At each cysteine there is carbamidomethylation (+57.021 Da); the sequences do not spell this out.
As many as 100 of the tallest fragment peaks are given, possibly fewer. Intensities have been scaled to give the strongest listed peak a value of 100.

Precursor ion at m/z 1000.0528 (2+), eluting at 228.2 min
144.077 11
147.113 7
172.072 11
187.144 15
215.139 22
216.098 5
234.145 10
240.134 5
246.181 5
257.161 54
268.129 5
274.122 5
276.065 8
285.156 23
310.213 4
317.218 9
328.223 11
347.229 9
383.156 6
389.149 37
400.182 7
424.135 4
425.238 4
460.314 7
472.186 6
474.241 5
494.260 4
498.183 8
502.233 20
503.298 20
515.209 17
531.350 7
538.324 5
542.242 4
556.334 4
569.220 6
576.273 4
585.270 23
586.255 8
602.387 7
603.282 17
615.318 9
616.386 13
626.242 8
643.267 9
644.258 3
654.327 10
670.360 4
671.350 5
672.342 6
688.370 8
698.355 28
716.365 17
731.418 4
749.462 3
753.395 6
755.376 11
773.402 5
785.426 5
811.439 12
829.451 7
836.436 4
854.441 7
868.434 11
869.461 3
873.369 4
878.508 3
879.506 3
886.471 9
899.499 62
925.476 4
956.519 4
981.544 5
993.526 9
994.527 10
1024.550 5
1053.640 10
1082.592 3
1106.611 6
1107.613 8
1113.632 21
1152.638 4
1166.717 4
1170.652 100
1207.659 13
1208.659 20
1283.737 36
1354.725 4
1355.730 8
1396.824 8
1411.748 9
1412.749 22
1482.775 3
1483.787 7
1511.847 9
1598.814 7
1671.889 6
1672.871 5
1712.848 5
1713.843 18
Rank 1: TILCDLLGLTPADIWAVK
Assignment confidence: 99%
Precursor mass error: +2.5 ppm
Matched intensity: 52%
Cleavages seen: 13 of 17
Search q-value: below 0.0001
Interpreted peaks: 1170.652 y11; 899.499 y8; 389.149 internal LCD; 1283.737 y12; 698.355 b6-H2O; 585.270 b5-H2O; 215.139 b2; 1113.632 y10; 503.298 y4; 502.233 internal ILCD; 603.282 b5; 716.365 b6; 187.144 a2; 616.386 y5; 811.439 b7-H2O; 328.223 b3; 654.327 internal PADIWA; 1511.847 y14; 317.218 y3; 886.471 b8; 276.065 internal CD; 1396.824 y13; 688.370 a6; 147.113 y1; 829.451 b7; 1671.889 y15; 246.181 y2; 274.122 internal LC; 981.544 b9-H2O; 785.426 y7-NH3; 310.213 b3-H2O; 1152.638 y11-H2O; 836.436 y15++; 1082.592 b10-H2O

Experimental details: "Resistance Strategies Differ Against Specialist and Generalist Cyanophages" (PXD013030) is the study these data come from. Sample conditions: organism: Synechococcus; treatment: cyanophage infection. Protein digestion was performed with trypsin. Spectra were recorded on Q Exactive using HCD fragmentation.